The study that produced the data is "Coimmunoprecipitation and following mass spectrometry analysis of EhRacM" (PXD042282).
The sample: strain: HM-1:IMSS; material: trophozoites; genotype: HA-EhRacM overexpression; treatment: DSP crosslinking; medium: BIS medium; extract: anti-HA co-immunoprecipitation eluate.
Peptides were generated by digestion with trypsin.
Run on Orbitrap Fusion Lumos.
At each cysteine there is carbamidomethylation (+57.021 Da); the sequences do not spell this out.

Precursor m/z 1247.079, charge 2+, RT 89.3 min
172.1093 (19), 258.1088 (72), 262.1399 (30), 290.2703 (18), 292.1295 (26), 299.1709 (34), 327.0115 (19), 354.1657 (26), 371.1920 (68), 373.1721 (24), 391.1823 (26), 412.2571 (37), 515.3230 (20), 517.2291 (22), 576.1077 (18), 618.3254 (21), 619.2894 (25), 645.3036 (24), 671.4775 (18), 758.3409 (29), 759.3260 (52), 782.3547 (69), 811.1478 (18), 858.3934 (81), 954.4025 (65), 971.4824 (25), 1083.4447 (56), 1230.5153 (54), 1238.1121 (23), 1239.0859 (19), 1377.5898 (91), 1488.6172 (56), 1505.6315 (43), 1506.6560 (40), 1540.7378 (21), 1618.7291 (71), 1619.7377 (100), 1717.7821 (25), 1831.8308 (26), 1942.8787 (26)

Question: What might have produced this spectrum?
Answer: QELYQNVIQFFEGDYEVEDK [high]

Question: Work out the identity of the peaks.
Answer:
y13 M+1	1619.7377
y11	1377.5898
b7-NH3	858.3934
b2	258.1088
y13	1618.7291
y6	782.3547
b3	371.1920
y8	954.4025
y9	1083.4447
y12-NH3	1488.6172
y10	1230.5153
b6-NH3	759.3260
y12	1505.6315
y2	262.1399
b6-H2O	758.3409
y16-NH3	1942.8787
b3-NH3	354.1657
y15	1831.8308
y3	391.1823
int(YQ)	292.1295
y5	619.2894
y14	1717.7821
b8-NH3	971.4824
y3-H2O	373.1721
b4-NH3	517.2291

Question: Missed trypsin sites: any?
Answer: It has none.

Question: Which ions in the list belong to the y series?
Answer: y2, y3, y5, y6, y8, y9, y10, y11, y12, y13, y14 and y15.

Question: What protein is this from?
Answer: Sec1 family protein (EHI_160900, A0A8U0WPJ0), residues 351 to 370 (other genes whose proteins hold it: 1).